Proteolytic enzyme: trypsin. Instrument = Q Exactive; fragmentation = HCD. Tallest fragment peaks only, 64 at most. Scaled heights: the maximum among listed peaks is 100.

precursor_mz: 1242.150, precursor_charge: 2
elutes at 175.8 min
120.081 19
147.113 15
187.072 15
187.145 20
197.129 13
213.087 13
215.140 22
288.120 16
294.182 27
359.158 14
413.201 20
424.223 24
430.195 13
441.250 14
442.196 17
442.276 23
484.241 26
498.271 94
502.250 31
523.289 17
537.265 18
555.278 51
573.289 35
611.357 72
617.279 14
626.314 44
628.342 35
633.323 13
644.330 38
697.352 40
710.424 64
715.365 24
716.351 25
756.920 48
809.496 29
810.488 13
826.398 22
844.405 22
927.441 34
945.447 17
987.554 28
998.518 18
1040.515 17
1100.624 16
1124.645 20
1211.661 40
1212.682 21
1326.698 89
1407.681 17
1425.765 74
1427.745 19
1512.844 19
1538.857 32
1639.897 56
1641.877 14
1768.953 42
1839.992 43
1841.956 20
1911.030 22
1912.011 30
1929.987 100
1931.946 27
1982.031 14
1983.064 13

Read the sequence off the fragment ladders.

The precursor, m/z 1242.150 with charge state 2+, has neutral mass 2482.285 Da.

y ions, from the C-terminus, starting at water plus a proton (19.018):
y1 147.113: +128.095 = K
y2 294.182: +147.069 = F
y3 441.250: +147.068 = F
y4 498.271: +57.021 = G
y5 611.357: +113.086 = L/I
y6 710.424: +99.067 = V
y7 809.496: +99.072 = V
y 1124.645: +315.149 = an unassigned stretch
y 1211.661: +87.016 = S
y 1326.698: +115.037 = D
y 1425.765: +99.067 = V
y 1538.857: +113.092 = L/I
y 1639.897: +101.040 = T
y 1768.953: +129.056 = E
y 1839.992: +71.039 = A
y 1911.030: +71.038 = A
From the last y ion up to MH+: 572.26 = an unassigned stretch

b series, N-terminal residue first, counted from a proton (1.007):
b2 215.140: +214.133 = possibly L/I + T
b 502.250: +287.110 = possibly T + W
b 573.289: +71.039 = A
b 644.330: +71.041 = A
b 715.365: +71.035 = A
b 844.405: +129.040 = E
b 945.447: +101.042 = T

Together the steps give {214.133}{287.110}AAAETLVDS{315.149}VVLGFFK, with each open stretch written as its mass. Mass does not tell L from I, so L stands for either.

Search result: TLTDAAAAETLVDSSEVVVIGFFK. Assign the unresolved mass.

Gap 214.133 -> TL (214.132)
Gap 287.110 -> TDA (287.112)
Gap 315.149 -> SEV (315.143)
Peptide mass: 2482.284 Da (calculated).

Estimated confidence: very high
Fragment ions: {"y4": 498.27, "y12": 1326.70, "y13": 1425.77, "y5": 611.36, "y6": 710.42, "y15": 1639.90, "b6-H2O": 555.28, "b7-H2O": 626.31, "y17": 1839.99, "y16": 1768.95, "y11": 1211.66, "b8-H2O": 697.35, "b7": 644.33, "b6": 573.29, "b10-H2O": 927.44, "y14": 1538.86, "b5": 502.25, "y7": 809.50, "y2": 294.18, "b5-H2O": 484.24, "b8": 715.37, "y3-NH3": 424.22, "b9": 844.41, "b9-H2O": 826.40, "y18": 1911.03, "b2": 215.14, "a2": 187.15, "b4-H2O": 413.20, "y10": 1124.65, "immonium F": 120.08, "b10": 945.45, "b11-H2O": 1040.52, "internal TDA": 288.12, "internal DA": 187.07, "y1": 147.11, "y3": 441.25, "y19": 1982.03, "internal TDAA": 359.16, "b2-H2O": 197.13}